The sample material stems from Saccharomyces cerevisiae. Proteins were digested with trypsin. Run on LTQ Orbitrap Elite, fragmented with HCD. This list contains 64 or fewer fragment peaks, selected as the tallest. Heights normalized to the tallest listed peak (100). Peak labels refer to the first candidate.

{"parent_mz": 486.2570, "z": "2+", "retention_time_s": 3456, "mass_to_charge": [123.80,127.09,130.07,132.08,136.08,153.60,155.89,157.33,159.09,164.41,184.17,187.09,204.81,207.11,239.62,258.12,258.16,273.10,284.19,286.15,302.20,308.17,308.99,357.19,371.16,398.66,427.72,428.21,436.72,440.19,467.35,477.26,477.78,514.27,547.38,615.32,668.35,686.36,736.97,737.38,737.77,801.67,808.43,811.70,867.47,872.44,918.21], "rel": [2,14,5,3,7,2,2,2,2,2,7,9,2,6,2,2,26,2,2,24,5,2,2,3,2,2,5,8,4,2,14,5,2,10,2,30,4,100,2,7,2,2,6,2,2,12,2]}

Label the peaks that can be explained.
y5 at 514.27, y6 at 615.32, y6^2 at 308.17, y7 at 686.36, y8 at 872.44, y8^2 at 436.72, b2 at 286.15, b3 at 357.19, y7-H2O at 668.35, y8-H2O^2 at 427.72, y8-NH3^2 at 428.21, a2 at 258.16, precursor-H2O^2 at 477.26, int(WA) at 258.12, imm. W at 159.09

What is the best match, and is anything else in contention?
VWATGNAPR
P(correct): 95%
Not ruled out: none

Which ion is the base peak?
m/z 686.36 is assigned as y7, that is, the last 7 residues (ATGNAPR), charge 1+.